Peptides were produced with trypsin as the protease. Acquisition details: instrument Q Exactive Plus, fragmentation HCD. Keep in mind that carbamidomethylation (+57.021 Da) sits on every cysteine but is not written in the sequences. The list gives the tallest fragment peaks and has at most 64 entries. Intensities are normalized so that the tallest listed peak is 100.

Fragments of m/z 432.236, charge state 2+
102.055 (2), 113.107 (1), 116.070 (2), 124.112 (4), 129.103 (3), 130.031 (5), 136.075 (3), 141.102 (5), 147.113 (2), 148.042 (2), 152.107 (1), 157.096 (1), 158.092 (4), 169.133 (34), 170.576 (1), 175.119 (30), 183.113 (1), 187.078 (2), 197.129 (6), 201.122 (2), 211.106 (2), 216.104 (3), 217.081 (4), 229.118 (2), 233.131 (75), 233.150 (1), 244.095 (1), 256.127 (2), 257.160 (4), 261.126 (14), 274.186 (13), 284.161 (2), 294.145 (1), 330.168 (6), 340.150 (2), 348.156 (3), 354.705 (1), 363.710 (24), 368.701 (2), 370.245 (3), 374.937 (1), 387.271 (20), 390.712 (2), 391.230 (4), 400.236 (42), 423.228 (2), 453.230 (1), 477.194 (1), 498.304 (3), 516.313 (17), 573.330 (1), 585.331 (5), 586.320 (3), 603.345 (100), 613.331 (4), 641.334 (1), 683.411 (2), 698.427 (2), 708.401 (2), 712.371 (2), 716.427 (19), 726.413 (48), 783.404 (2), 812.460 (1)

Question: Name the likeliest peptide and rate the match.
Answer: {"M[Oxidation]LSELVR": "99%"}

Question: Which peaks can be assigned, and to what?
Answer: imm. E at 102.055, y1-17 at 158.092, y1 at 175.119, int LS-18 at 183.113, b2-64 at 197.129, int LS at 201.122, int SE at 217.081, a2 at 233.131, y2-17 at 257.160, b2 at 261.126, y2 at 274.186, b3-64 at 284.161, b3 at 348.156, y3-17 at 370.245, y3 at 387.271, prec-64(2+) at 400.236, prec-18(2+) at 423.228, y4-18 at 498.304, y4 at 516.313, y5-18 at 585.331, y5-17 at 586.320, y5 at 603.345, y6 at 716.427

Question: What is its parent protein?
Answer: CobW C-terminal domain-containing protein (AXG93_620s1220, A0A176VT33), residues 208 to 214.

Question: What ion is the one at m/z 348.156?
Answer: The peak at m/z 348.156 is the ion b3, which here means the first 3 residues (MLS), charge 1+.

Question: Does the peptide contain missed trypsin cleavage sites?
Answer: Missed sites: 0.